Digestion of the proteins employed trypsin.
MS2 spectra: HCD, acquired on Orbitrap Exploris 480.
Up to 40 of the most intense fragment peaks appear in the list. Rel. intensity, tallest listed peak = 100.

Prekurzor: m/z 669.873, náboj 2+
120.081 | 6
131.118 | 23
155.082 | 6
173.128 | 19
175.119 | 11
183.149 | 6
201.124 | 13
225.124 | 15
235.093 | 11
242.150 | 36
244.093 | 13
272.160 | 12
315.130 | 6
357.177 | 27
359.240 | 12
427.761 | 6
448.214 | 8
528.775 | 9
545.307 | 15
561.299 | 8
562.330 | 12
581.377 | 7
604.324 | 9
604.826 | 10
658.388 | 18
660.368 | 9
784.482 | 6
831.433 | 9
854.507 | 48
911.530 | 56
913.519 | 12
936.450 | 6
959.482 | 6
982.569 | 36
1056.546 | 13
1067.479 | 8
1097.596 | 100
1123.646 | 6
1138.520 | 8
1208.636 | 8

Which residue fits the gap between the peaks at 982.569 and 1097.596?
Gap of 115.027 observed, consistent with residue mass 115.027 for aspartate (D).

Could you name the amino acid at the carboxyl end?
Arginine, written R.

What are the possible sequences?
IQDAGPVLADALR, very high, 99%

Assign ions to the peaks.
mz,ion
1097.596,y11
911.530,y9
854.507,y8
242.150,b2
982.569,y10
357.177,b3
658.388,y6
225.124,b2-NH3
545.307,y5
244.093,internal QD
359.240,y3
175.119,y1
604.826,y12-H2O++ iso1
604.324,y12-H2O++
1208.636,y12-NH3
427.761,y8++
315.130,internal QDA
155.082,internal GP

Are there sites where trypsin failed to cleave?
No.

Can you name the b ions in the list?
b2 and b3.

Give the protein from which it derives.
Hydroxyacid-oxoacid transhydrogenase, mitochondrial (Adhfe1, Q4QQW3), residues 396 to 408.